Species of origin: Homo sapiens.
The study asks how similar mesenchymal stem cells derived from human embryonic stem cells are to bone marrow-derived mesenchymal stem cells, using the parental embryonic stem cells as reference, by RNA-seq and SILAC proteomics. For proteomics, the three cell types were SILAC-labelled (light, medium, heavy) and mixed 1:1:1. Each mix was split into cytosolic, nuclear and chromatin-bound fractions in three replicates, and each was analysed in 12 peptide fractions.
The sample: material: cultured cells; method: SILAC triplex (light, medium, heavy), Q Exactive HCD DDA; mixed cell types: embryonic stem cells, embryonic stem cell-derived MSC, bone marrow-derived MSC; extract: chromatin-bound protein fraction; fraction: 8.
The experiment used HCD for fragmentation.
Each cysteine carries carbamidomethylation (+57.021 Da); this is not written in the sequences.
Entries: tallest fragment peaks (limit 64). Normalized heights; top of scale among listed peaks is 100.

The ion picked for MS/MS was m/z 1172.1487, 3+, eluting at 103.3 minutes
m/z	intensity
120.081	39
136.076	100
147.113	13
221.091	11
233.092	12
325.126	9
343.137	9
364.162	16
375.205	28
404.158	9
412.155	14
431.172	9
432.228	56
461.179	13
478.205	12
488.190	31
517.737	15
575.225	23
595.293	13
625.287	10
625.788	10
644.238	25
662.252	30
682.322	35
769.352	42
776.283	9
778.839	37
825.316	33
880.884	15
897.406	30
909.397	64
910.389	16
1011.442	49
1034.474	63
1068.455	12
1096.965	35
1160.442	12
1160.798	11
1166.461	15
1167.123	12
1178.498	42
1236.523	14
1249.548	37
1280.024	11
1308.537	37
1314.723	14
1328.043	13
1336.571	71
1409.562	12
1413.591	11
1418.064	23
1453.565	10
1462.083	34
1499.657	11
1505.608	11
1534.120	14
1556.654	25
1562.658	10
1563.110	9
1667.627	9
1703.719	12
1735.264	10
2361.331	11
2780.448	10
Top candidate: YGGGGGGSSYGGSDYGNGFGGFGSYSQHQSSYGPMK [0.99]
Mods: none; Elemental formula: C152H204N42O54S; Monoisotopic mass: 3513.4229 Da; Matched intensity: 73%; Bond coverage: 21 of 35; From protein: Heterogeneous nuclear ribonucleoprotein A0 (HNRNPA0, Q13151); Protein positions: 234-269; Organism: Homo sapiens; Neutral mass: 3513.424 Da
Ions assigned:
ion	m/z
imm(Y)	136.076
y26++	1336.571
y17++	909.397
y9	1034.474
y4	432.228
y19++	1011.442
y7	769.352
y22++	1178.498
imm(F)	120.081
y14++	778.839
y11	1249.548
y21++	1096.965
y6	682.322
b10-H2O	825.316
b7-H2O	488.190
y8	897.406
b9-H2O	662.252
y3	375.205
y14	1556.654
b8-H2O	575.225
y27++	1418.064
precursor-NH3+++	1166.461
y16++	880.884
y9++	517.737
y5	595.293
y1	147.113
y26-NH3++	1328.043
y15	1703.719
y27-NH3++	1409.562
y20++	1068.455
y13	1499.657
b2	221.091
y11++ iso1	625.788
y11++	625.287
b6-H2O	431.172